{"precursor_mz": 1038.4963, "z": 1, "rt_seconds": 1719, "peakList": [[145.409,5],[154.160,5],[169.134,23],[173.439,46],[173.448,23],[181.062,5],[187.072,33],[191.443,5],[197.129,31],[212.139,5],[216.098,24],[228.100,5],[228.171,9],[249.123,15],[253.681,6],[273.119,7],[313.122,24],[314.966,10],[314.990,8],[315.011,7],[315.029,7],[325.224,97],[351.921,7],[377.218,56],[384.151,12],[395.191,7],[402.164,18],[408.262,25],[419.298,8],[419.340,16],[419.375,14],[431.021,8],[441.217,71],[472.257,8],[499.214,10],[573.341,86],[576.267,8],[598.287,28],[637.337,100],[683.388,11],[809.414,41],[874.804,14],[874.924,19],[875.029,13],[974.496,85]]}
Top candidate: GESQPVKM(ox)F
Conf.: confident, 99%
Modifications: oxidation on M8 | Formula: C45H71N11O15S | Theoretical neutral mass: 1037.4852 Da | Error: +3.7 ppm | Intensity explained: 64% | Bonds covered: 5 of 8 | Stretches of unproven order: G1-E2, S3-Q4, M8-F9
Labelled peaks: 187.072 b2 | 249.123 y2-CH4SO | 313.122 y2 | 325.224 internal-PVK | 377.218 y3-CH4SO | 384.151 b4-H2O | 402.164 b4 | 441.217 y3 | 472.257 internal-PVKM(ox) | 499.214 b5 | 573.341 y5-CH4SO | 598.287 b6 | 637.337 y5 | 809.414 b8-CH4SO | 974.496 precursor-CH4SO

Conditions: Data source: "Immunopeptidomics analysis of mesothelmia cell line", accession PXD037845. The sample was prepared from Homo sapiens. The peptides went into the measurement without being digested by a protease. The data come from Orbitrap Fusion.